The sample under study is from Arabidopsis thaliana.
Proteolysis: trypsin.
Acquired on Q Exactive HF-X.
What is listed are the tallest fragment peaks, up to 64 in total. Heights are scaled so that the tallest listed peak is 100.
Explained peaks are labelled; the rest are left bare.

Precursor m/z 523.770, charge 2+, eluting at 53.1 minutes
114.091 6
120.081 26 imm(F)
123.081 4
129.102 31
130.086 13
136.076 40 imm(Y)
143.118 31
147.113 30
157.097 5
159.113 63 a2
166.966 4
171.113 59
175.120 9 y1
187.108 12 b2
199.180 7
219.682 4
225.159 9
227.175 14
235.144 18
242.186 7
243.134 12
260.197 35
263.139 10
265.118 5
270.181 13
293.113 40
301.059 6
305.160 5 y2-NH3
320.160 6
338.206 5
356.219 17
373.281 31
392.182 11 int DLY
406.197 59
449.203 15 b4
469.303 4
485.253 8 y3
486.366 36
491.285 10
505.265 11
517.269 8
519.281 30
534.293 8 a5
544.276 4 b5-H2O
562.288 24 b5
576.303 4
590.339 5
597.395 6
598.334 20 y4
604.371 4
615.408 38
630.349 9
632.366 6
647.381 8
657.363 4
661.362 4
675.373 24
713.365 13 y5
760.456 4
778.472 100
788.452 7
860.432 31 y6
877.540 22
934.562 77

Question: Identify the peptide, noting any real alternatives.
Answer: SVFDLYFR (confidence 98%)
Probable second peptide in the scan: LGVYELLLK, 2+, precursor 524.33. Ions: y1 147.113, b2 171.113, y2 260.197, b3 270.181, y3 373.281, y4 486.366, y5 615.408, b6 675.373, y6 778.472, b7 788.452, y7 877.540, y8 934.562